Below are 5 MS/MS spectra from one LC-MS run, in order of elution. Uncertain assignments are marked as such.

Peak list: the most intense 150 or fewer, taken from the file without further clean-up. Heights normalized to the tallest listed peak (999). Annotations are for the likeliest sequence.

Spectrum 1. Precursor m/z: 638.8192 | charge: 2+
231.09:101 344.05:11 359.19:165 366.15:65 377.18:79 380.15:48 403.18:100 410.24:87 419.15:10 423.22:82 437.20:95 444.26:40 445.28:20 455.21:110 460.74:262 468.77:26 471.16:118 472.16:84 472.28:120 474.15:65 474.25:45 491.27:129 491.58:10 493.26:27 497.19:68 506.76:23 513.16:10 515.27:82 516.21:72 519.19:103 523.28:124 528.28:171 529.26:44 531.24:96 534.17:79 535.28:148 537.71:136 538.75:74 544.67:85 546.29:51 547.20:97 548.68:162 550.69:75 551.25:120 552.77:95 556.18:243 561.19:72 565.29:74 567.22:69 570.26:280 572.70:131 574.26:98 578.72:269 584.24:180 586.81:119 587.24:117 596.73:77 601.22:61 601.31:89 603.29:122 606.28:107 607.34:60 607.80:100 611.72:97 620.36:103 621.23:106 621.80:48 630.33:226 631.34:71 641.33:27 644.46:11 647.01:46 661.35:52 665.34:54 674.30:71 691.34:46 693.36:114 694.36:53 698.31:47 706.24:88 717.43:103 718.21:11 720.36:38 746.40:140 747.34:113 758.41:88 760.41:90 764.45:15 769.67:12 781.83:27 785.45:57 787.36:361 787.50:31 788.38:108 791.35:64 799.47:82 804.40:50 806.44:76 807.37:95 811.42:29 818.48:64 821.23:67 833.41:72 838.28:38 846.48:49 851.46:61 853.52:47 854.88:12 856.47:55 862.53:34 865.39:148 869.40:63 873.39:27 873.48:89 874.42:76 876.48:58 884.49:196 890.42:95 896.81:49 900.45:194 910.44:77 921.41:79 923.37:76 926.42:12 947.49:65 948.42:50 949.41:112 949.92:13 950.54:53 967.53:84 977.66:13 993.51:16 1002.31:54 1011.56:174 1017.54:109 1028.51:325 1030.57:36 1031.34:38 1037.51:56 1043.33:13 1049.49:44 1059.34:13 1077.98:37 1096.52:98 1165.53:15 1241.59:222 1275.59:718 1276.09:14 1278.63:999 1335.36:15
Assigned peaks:
  377.18 b3
  565.29 y10^2
  601.31 y5
  787.36 y7
  804.40 b7
  900.45 y8
  1028.51 y9
Top hit: FTQIDAQNPSR (75%) or another sequence or form (25%)

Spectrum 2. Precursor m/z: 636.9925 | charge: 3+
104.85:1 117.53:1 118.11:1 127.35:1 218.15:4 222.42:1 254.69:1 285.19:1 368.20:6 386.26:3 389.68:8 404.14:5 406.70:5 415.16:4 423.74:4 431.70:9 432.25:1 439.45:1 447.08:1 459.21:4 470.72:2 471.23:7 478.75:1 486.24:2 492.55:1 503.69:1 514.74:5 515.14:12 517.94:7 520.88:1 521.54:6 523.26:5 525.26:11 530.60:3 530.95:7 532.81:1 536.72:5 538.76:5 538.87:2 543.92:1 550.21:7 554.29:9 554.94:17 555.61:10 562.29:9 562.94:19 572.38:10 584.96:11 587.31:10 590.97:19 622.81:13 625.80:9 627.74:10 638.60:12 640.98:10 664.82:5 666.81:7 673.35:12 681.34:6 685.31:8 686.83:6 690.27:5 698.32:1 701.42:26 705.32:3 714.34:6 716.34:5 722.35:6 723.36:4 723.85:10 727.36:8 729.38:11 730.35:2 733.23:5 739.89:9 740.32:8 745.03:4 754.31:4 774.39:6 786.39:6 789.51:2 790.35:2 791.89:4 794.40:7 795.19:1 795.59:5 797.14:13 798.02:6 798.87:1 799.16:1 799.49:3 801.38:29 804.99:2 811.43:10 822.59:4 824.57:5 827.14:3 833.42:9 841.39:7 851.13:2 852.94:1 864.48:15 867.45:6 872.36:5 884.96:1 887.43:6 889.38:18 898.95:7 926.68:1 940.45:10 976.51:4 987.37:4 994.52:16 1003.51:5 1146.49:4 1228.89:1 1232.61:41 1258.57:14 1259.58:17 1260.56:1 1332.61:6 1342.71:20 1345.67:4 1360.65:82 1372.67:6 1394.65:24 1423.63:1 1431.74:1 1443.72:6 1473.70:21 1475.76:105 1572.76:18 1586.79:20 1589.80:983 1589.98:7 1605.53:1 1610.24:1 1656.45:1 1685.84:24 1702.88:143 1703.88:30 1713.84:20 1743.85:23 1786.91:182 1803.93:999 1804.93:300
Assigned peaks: none made
Top hit: unidentified

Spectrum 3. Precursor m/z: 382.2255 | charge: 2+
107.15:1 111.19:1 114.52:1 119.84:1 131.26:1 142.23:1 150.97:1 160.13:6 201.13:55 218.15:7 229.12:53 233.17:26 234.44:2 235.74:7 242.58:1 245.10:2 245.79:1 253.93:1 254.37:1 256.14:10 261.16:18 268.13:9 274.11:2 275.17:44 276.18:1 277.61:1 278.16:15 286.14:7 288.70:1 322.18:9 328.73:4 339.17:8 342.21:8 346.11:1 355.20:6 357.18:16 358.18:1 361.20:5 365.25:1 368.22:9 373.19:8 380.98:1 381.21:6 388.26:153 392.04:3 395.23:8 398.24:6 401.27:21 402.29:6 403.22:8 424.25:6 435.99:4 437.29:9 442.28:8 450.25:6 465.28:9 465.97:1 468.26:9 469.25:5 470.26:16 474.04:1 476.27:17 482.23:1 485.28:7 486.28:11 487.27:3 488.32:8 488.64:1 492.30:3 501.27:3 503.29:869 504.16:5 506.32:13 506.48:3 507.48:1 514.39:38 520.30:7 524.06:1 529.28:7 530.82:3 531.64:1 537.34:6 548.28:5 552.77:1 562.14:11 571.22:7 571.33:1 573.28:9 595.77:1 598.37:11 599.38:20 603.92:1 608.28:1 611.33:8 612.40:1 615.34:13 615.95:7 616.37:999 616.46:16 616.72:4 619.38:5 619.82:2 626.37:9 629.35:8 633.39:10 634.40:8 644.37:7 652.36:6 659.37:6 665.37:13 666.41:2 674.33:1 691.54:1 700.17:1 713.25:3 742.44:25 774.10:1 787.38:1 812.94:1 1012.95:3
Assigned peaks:
  218.15 y2
  261.16 b2
  275.17 y3
  357.18 internal-DLGA
  358.18 b3-H2O
  388.26 y4
  485.28 y5-H2O
  503.29 y5
  616.37 y6
Top hit: FLDLGAK (85%) or another sequence or form (15%)
Monoisotopic mass: 762.4276 Da

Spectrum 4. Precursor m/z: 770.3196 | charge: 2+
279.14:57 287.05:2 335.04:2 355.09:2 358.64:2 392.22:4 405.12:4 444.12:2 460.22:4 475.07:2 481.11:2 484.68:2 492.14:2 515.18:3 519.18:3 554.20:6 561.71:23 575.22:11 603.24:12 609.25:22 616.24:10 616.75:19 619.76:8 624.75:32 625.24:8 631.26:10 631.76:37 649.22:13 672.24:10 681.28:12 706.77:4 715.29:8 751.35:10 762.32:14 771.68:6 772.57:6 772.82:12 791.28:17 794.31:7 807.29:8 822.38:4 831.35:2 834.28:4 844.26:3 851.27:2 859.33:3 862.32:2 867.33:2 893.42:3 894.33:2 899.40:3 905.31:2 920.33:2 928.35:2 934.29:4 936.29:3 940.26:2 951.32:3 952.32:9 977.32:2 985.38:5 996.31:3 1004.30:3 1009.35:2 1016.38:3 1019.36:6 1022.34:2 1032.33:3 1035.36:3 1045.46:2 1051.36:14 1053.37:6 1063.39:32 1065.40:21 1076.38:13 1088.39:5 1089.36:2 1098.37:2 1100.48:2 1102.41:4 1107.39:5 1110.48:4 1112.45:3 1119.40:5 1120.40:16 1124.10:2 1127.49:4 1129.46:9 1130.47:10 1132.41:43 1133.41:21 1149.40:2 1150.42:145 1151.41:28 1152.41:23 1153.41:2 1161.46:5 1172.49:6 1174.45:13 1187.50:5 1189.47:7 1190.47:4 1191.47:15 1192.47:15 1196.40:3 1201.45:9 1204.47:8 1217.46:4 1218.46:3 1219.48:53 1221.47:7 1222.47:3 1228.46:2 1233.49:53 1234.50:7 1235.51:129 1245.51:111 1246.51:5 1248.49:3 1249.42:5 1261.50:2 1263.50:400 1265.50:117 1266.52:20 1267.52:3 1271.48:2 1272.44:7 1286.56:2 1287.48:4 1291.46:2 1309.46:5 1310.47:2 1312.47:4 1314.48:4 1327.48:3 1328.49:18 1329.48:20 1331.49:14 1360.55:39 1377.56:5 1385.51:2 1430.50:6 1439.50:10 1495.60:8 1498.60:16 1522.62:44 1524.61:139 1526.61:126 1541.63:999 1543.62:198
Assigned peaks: none made
Top hit: unidentified

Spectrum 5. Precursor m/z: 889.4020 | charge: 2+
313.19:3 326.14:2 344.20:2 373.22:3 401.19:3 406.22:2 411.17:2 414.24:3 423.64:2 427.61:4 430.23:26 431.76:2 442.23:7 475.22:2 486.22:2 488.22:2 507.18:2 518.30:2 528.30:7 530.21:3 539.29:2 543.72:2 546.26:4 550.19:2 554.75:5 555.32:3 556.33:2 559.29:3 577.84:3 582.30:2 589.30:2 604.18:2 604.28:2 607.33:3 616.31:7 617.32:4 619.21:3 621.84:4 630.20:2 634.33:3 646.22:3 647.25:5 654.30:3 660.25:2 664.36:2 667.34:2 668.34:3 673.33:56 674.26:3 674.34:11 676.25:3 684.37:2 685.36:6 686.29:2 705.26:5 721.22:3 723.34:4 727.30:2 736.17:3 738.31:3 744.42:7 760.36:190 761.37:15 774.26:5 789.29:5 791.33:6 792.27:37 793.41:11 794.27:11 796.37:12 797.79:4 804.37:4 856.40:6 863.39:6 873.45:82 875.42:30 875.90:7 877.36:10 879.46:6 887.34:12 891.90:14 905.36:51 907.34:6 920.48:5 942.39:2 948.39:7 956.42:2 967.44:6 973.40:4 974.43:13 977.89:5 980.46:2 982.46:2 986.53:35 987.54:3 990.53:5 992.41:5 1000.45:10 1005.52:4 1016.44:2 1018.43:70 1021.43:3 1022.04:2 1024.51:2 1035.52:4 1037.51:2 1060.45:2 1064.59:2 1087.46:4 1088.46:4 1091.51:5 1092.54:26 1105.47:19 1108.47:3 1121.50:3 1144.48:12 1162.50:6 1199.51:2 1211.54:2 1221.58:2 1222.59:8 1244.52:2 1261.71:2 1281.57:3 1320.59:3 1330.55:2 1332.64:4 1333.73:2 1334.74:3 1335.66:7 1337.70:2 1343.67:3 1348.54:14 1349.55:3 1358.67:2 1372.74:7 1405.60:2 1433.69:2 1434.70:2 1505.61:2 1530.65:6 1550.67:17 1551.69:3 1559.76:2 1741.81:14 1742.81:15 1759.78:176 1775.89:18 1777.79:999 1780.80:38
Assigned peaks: none made
Top hit: unidentified

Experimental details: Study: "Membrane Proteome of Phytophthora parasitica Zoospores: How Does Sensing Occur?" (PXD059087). The sample is from Phytophthora nicotianae. The study asks which membrane proteins of Phytophthora parasitica zoospores could mediate environmental sensing, and whether they are polarized between flagella and cell body. Flagella and cell bodies were separated by vortexing, enriched for membrane proteins, gel-fractionated into bands and analysed by label-free LC-MS/MS in four biological replicates per fraction. The protease used was trypsin. Tandem mass spectra were obtained on timsTOF Pro.